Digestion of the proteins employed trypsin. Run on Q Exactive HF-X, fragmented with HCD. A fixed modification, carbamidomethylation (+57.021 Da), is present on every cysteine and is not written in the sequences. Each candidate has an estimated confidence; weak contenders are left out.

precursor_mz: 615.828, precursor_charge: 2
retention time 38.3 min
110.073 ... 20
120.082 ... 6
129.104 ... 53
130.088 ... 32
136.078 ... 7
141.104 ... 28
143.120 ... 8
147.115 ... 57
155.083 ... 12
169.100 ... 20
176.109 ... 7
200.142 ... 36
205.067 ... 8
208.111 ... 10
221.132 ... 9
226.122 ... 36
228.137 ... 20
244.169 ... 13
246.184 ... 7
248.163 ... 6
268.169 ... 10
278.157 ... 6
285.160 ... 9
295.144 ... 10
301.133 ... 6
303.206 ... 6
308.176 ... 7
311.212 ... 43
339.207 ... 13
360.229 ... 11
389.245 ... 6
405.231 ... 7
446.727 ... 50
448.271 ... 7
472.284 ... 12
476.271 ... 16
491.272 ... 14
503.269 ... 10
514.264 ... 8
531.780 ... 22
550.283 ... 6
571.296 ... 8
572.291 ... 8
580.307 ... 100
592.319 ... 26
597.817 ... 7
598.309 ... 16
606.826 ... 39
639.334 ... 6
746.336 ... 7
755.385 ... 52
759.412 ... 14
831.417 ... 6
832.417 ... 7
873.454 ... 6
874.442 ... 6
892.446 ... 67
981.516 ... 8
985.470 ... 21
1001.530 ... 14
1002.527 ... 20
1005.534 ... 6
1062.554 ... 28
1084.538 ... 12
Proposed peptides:
- APGIHYTMGGVK, 0.99
Chemical formula: C55H87N15O15S
Theoretical neutral mass: 1229.6227 Da
Bond coverage: 11 of 11
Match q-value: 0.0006
Peptide ends: one end was not made by the enzyme
Peak assignments:
147.12: y(1)
246.18: y(2)
303.21: y(3)
360.23: y(4)
491.27: y(5)
592.32: y(6)
755.39: y(7)
892.45: y(8)
446.73: y(8)²⁺
1005.53: y(9)
503.27: y(9)²⁺
1062.55: y(10)
531.78: y(10)²⁺
580.31: y(11)²⁺
169.10: b(2)
226.12: b(3)
339.21: b(4)
476.27: b(5)
639.33: b(6)
985.47: b(10)
1084.54: b(11)
129.10: y(1)-H2O
130.09: y(1)-NH3
874.44: y(8)-H2O
571.30: y(11)-H2O²⁺
208.11: b(3)-H2O
141.10: a(2)
311.21: a(4)
448.27: a(5)
606.83: parent-H2O²⁺
155.08: internal-PG
268.17: internal-PGI
301.13: internal-HY
308.18: internal-GIH
405.23: internal-PGIH
110.07: immonium H
136.08: immonium Y